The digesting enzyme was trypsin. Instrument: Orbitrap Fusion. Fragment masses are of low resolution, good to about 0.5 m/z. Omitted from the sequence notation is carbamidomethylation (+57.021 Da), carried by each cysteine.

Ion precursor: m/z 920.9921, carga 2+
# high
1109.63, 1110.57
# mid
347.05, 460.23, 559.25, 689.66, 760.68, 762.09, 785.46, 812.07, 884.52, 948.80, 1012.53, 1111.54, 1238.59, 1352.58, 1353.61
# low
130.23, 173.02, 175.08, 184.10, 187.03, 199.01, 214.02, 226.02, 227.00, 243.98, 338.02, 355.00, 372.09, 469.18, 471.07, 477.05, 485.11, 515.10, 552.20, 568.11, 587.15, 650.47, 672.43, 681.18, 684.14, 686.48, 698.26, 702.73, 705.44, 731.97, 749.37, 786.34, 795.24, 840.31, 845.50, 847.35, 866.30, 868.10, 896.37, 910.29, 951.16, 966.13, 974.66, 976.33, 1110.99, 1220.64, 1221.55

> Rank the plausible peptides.
1) SSGEQDQPQVLLVITAR (high, 99%)

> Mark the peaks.
b3-H2O = 214.02, y3 = 347.05, y4 = 460.23, b5-H2O = 471.07, y5 = 559.25, b6-NH3 = 587.15, y6 = 672.43, y7 = 785.46, y7 M+1 = 786.34, y8 = 884.52, y9 = 1012.53, y10 = 1109.63, y11-NH3 = 1220.64, y12 = 1352.58, y12 M+1 = 1353.61

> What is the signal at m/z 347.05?
The peak at m/z 347.05 is the ion y3, which here means the last 3 residues (TAR), charge 1+.

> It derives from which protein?
Nitroreductase domain-containing protein (Tery_2359, Q112J5), residues 386 to 402.

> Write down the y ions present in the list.
y3, y4, y5, y6, y7, y8, y9, y10 and y12.